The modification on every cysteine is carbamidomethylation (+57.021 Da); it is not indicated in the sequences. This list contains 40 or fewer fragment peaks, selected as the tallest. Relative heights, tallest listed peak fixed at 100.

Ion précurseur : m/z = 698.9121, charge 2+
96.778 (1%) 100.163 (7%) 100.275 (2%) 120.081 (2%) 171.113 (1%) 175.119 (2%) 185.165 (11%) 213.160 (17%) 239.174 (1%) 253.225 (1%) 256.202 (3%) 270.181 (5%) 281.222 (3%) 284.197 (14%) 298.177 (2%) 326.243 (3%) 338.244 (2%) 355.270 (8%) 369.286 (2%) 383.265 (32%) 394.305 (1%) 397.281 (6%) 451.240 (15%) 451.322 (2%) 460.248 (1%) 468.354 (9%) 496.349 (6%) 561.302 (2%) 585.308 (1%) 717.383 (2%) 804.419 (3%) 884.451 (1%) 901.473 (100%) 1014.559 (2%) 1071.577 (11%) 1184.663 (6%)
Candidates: {"LVIGIPSGVTGVER": 0.99}
Modified residues: none; Error: +0.8 ppm; Share of listed intensity explained: 88%; Backbone bonds with an ion: 9 of 13
Peak labels: 171.113 -> internal IG, 175.119 -> y1, 185.165 -> a2, 213.160 -> b2, 270.181 -> internal VIG, 284.197 -> internal IGI, 298.177 -> internal IPS, 326.243 -> b3, 355.270 -> a4, 383.265 -> b4, 451.240 -> y9(2+), 460.248 -> y4, 468.354 -> a5, 496.349 -> b5, 561.302 -> y5, 717.383 -> y7, 804.419 -> y8, 884.451 -> y9-17, 901.473 -> y9, 1014.559 -> y10, 1071.577 -> y11, 1184.663 -> y12

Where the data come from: Sample conditions: organism: Synechococcus; treatment: cyanophage infection. The proteins had been digested by trypsin. Measured on Q Exactive (HCD).